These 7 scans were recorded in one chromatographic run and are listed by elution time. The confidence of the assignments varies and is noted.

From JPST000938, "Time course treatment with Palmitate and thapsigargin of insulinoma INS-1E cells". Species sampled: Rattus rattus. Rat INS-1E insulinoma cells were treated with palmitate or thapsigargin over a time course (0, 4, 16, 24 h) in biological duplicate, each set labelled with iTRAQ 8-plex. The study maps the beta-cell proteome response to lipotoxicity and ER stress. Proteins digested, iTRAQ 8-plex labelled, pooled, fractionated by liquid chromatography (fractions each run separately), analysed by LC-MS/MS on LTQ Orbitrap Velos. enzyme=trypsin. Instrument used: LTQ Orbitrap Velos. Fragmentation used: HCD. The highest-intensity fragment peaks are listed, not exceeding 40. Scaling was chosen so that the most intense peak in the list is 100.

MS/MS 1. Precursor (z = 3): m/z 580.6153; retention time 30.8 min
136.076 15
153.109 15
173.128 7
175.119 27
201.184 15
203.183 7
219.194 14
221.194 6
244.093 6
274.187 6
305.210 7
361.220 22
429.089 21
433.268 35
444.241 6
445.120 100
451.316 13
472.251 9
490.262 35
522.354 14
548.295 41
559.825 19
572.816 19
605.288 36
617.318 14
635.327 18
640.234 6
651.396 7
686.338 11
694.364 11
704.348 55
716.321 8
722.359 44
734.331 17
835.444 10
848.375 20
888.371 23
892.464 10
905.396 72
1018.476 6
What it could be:
  (itraq8)-QDSSIGNEDESVR, high
PTMs: an iTRAQ 8-plex tag on the N-terminus; Precursor error: -2.0 ppm; Residues whose order the peaks leave open: none
Assignments: 905.396 y8; 704.348 b4-18; 722.359 b4; 548.295 b2; 605.288 y5; 433.268 b1; 490.262 y4; 175.119 y1; 888.371 y8-17; 361.220 y3; 848.375 y7; 635.327 b3; 734.331 y6; 617.318 b3-18; 694.364 a4; 835.444 b5; 892.464 b6; 472.251 y4-18; 716.321 y6-18; 305.210 whole tag; 274.187 y2; 1018.476 y9; 244.093 int NE

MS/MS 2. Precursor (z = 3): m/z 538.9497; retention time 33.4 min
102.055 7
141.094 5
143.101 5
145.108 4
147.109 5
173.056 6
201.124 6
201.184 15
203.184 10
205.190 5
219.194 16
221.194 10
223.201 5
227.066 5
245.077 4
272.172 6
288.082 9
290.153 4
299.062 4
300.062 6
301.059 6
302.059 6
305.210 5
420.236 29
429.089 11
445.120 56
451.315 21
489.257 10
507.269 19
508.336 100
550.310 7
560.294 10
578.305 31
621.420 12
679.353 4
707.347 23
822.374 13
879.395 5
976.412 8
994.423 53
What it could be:
  (itraq8)-DSAEDGDLGK(itraq8), high
PTMs: an iTRAQ 8-plex tag on the N-terminus and an iTRAQ 8-plex tag on K10; Precursor error: -5.3 ppm; Residues whose order the peaks leave open: none
Assignments: 508.336 y2; 994.423 b7; 578.305 b3; 420.236 b1; 707.347 b4; 451.315 y1; 507.269 b2; 822.374 b5; 621.420 y3; 560.294 b3-18; 489.257 b2-18; 288.082 int DGD; 976.412 b7-18; 102.055 immonium E; 550.310 a3; 173.056 int DG; 305.210 whole tag; 879.395 b6; 227.066 int ED-18; 679.353 a4; 245.077 int ED

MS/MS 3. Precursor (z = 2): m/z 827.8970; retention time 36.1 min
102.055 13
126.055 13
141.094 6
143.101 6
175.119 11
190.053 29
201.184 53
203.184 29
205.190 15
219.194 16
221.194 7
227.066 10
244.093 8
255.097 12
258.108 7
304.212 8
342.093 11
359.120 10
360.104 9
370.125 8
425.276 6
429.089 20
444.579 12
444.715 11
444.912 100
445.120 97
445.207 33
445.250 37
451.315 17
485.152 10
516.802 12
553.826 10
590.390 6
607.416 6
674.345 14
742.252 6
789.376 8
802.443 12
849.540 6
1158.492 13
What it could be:
  (ac)-M(ox)EDDQELERK(itraq8), fairly high
PTMs: acetylation on the N-terminus, oxidation on M1 and an iTRAQ 8-plex tag on K10; Precursor error: -1.7 ppm; Residues whose order the peaks leave open: E2-D4, Q5-E6, L7-E8
Assignments: 190.053 b1; 451.315 y1; 102.055 immonium E; 255.097 b2-64; 485.152 b4-64; 553.826 y6(2+); 370.125 b3-64; 742.252 b6-64; 849.540 y4; 607.416 y2; 590.390 y2-17

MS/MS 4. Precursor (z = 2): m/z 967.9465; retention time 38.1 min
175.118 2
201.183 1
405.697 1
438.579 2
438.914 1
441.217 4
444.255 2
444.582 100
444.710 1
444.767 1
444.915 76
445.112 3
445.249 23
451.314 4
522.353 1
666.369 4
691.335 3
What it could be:
  (itraq8)-SSADTEFSDGSTAAER, low
Assignments: 691.335 y7; 175.118 y1

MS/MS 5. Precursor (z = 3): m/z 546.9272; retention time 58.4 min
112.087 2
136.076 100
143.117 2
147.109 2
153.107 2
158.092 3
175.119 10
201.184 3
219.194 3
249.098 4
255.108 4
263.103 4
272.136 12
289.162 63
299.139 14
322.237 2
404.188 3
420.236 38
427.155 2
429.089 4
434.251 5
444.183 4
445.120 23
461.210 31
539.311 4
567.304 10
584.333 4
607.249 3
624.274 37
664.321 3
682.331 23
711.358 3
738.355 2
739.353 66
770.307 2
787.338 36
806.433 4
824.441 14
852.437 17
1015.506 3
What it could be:
  (itraq8)-DFDGIYYGDNR, high
PTMs: an iTRAQ 8-plex tag on the N-terminus; Precursor error: -1.9 ppm; Residues whose order the peaks leave open: none
Assignments: 136.076 immonium Y; 739.353 b4; 289.162 y2; 420.236 b1; 624.274 y5; 787.338 y6; 461.210 y4; 682.331 b3; 852.437 b5; 824.441 a5; 272.136 y2-17; 567.304 b2; 175.119 y1; 444.183 y4-17; 539.311 a2; 263.103 int FD; 404.188 y3; 607.249 y5-17; 158.092 y1-17; 1015.506 b6; 711.358 a4; 664.321 b3-18; 770.307 y6-17; 112.087 immonium R-17

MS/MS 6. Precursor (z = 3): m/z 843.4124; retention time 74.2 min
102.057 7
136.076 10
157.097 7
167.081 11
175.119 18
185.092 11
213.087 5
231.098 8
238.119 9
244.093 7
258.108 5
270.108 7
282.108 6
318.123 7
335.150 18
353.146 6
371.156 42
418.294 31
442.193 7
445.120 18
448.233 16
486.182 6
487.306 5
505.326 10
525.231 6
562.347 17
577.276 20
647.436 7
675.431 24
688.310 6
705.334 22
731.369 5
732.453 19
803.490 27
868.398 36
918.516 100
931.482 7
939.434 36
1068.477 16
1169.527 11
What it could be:
  (itraq8)-LSGLGADPSADATEAYQELC(cam)R, high
PTMs: an iTRAQ 8-plex tag on the N-terminus and carbamidomethylation on C20; Precursor error: -0.5 ppm; Residues whose order the peaks leave open: P8-A12
Assignments: 918.516 b7; 371.156 int ADPS; 868.398 y6; 939.434 y7; 418.294 b1; 803.490 b6; 675.431 b4; 705.334 y5; 577.276 y4; 732.453 b5; 175.119 y1; 335.150 y2; 562.347 b3; 1068.477 y8; 448.233 y3; 185.092 int PS; 1169.527 y9; 167.081 int PS-18; 505.326 b2; 136.076 immonium Y; 231.098 int TE; 102.057 immonium E; 244.093 int GAD; 318.123 y2-17; 157.097 int PS-28; 442.193 int PSADA; 647.436 a4; 688.310 y5-17; 213.087 int DP; 258.108 int QE

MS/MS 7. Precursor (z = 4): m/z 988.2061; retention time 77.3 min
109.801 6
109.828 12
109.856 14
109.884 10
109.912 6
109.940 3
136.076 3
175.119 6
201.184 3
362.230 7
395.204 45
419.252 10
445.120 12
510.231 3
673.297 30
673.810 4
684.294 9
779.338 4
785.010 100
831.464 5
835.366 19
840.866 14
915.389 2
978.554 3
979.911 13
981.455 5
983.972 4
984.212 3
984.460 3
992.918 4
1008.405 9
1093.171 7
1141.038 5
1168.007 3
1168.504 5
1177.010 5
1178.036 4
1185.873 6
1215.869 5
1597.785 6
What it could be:
  (itraq8)-GGPPFAFVEFEDPRDAEDAVYGRDGYDYDGYR, fairly high
PTMs: an iTRAQ 8-plex tag on the N-terminus; Precursor error: +3.6 ppm; Residues whose order the peaks leave open: P3-A6, F7-E9, F10-D12, P13-D15, A16-D18, A19-D24, G25-D27, G30-Y31
Assignments: 785.010 y20(3+); 395.204 y3; 673.297 y5; 835.366 y14(2+); 419.252 b2; 684.294 int PRDAED; 1008.405 y8; 1093.171 b27(3+); 362.230 b1; 1185.873 b29(3+); 1597.785 b12; 175.119 y1; 1177.010 y20(2+); 831.464 b6; 1141.038 b18(2+); 1168.504 y20-17(2+); 992.918 y17(2+); 136.076 immonium Y; 510.231 y4; 915.389 y23(3+)